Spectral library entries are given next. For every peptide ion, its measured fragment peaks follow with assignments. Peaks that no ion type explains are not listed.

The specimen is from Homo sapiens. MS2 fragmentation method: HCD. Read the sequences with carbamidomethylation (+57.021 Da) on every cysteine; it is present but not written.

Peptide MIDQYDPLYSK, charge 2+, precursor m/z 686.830
101.0718 9 imm Q
104.0538 24 imm M
129.1028 18 y1-H2O
130.0867 11 y1-NH3
136.0763 33 imm Y
147.1133 14 y1
183.1506 3 internal PL-CO
211.1442 3 internal PL
213.0890 3 internal DP
217.1378 100 a2
234.1461 11 y2
244.0940 13 internal DQ
245.1329 17 b2
251.1045 3 internal YS
357.1792 4 internal IDQ
360.1612 7 b3
397.2082 17 y3
407.1570 3 internal DQY
607.3477 44 y5
722.3729 9 y6
885.4335 8 y7
996.4710 12 y8-NH3
1013.5065 4 y8
1128.5321 40 y9
1241.5941 3 y10
Assignment confidence: 99%